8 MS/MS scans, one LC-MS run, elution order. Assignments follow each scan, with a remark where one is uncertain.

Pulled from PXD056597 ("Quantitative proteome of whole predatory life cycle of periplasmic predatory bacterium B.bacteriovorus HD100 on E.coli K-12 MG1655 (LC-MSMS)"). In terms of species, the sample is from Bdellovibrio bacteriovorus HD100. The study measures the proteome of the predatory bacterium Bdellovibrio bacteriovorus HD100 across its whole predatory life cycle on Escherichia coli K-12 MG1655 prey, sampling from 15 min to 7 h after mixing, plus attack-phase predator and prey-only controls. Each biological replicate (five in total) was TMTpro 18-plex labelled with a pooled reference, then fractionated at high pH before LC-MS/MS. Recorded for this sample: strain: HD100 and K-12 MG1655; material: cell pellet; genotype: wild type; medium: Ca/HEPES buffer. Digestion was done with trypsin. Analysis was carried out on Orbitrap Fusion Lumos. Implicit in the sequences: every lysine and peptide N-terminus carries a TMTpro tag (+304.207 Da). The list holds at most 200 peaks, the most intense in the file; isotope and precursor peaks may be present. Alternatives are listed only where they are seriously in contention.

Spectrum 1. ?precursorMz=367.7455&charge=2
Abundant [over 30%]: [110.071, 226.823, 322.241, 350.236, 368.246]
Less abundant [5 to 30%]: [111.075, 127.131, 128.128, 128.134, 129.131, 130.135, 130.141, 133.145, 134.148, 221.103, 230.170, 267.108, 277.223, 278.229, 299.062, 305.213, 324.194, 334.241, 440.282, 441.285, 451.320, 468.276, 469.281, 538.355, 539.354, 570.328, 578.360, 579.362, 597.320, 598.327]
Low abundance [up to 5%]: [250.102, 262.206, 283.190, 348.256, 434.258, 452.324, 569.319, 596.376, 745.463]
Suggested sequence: not identified

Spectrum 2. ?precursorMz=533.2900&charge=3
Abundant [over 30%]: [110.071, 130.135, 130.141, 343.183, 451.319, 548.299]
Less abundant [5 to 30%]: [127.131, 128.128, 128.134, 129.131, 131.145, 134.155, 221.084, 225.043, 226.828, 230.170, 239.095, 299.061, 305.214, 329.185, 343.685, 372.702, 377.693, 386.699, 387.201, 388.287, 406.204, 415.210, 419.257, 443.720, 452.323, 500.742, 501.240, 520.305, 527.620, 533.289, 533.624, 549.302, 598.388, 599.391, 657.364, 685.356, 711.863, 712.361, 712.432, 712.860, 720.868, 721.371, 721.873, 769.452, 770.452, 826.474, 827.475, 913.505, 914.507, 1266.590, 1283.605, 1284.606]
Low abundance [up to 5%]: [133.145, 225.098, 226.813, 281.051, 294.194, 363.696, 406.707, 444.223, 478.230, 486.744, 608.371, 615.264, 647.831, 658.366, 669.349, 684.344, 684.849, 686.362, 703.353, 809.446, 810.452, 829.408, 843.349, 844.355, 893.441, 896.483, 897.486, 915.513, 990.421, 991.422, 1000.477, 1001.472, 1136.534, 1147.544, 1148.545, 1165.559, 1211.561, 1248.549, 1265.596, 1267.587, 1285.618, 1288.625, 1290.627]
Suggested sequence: no reliable match

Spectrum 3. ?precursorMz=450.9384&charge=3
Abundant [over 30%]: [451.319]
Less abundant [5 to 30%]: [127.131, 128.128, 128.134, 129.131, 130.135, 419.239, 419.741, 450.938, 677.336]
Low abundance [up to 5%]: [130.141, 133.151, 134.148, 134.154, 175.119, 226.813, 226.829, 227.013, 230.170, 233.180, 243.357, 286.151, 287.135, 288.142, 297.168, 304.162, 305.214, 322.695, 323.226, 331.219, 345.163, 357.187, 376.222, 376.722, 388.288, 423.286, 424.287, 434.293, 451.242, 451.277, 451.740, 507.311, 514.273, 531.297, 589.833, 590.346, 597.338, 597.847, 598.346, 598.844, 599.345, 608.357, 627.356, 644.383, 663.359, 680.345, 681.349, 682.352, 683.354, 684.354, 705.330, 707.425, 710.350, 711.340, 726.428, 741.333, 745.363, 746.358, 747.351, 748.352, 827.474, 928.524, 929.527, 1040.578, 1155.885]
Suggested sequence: TTTVIAERR, probability 0.95
Order not shown by the fragments: T1-T2, A6-E7
Fragment assignments: tag reporter (127.13), tag reporter (128.13), tag reporter (128.13), tag reporter (129.13), tag reporter (130.14), tag reporter (130.14), tag reporter (133.15), tag reporter (134.15), tag reporter (134.15), y1 (175.12), intact tag (305.21), y5²⁺ (322.70), y2 (331.22), int(AER) (357.19), precursor³⁺ (450.94), precursor³⁺ 13C (451.28), b2 (507.31), y4-NH3 (514.27), y4 (531.30), b3-H2O (590.35), b3 (608.36), y5-NH3 (627.36), y5 (644.38), b4 (707.43), y6-NH3 (726.43), y7-NH3 (827.47), y8-NH3 (928.52), y8-NH3 13C (929.53)

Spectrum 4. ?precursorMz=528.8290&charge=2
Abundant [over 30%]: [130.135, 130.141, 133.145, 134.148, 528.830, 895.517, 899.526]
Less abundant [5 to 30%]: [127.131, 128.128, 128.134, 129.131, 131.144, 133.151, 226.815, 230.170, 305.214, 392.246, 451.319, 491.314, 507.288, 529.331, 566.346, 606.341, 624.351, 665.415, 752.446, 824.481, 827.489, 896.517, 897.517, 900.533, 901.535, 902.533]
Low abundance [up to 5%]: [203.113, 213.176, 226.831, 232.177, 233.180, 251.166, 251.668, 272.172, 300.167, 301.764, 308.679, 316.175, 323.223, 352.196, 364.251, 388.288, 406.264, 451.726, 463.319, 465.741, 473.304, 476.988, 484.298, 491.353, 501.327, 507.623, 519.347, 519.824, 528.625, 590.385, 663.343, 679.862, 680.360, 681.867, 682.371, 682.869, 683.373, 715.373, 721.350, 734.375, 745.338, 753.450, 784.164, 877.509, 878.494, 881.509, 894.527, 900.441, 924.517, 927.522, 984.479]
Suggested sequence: no reliable match

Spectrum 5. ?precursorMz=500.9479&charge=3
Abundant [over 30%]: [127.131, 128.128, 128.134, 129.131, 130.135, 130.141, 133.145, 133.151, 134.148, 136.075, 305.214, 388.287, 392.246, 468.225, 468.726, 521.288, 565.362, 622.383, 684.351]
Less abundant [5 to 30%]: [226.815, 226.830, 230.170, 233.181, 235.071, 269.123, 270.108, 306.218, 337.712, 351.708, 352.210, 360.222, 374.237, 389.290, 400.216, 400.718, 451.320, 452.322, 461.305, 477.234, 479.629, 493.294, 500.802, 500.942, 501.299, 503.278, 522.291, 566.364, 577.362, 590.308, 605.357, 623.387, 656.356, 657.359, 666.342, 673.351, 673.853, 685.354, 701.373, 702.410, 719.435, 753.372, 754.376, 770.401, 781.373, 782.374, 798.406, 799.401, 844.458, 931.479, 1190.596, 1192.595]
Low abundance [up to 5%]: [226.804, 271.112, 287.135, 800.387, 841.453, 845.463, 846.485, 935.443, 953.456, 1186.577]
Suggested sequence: SEFNPGNK, probability 0.95
Order not shown by the fragments: F3-N4
Fragment assignments: tag reporter (127.13), tag reporter (128.13), tag reporter (128.13), tag reporter (129.13), tag reporter (130.14), tag reporter (130.14), tag reporter (133.15), tag reporter (133.15), tag reporter (134.15), int(NPG) (269.12), intact tag (305.21), intact tag 13C (306.22), y4-NH3²⁺ (351.71), y4-NH3²⁺ 13C (352.21), y4²⁺ (360.22), b1 (392.25), y1 (451.32), y1 13C (452.32), a2 (493.29), b2-H2O (503.28), b2 (521.29), b2 13C (522.29), y2 (565.36), y2 13C (566.36), y3-NH3 (605.36), y3 (622.38), y3 13C (623.39), y4-NH3 (702.41), y4 (719.44)

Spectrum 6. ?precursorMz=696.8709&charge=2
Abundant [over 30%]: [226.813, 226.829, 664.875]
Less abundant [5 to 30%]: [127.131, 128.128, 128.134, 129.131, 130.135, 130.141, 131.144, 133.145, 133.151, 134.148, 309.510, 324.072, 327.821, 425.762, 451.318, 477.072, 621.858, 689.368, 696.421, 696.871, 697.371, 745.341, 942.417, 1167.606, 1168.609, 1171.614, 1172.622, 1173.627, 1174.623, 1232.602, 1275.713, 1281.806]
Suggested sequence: unknown

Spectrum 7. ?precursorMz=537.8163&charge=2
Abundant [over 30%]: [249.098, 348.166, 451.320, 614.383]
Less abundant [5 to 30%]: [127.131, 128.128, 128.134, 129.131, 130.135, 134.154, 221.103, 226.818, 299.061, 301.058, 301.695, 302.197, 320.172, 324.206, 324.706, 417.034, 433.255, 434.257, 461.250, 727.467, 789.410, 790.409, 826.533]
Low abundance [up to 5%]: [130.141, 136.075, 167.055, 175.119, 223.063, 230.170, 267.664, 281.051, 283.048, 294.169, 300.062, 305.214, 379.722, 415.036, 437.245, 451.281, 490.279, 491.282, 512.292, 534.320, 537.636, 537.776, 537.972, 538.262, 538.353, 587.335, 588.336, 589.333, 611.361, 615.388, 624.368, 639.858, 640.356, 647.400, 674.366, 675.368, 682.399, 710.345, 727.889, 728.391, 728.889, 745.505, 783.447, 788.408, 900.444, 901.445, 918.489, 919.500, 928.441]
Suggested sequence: not identified

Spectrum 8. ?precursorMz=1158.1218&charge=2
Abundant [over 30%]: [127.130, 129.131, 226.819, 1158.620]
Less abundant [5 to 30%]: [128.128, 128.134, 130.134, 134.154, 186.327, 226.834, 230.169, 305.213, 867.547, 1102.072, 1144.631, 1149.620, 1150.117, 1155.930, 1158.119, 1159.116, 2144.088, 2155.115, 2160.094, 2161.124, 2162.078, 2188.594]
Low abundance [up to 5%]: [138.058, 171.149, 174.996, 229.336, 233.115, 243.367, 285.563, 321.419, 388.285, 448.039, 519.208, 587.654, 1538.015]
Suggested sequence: unknown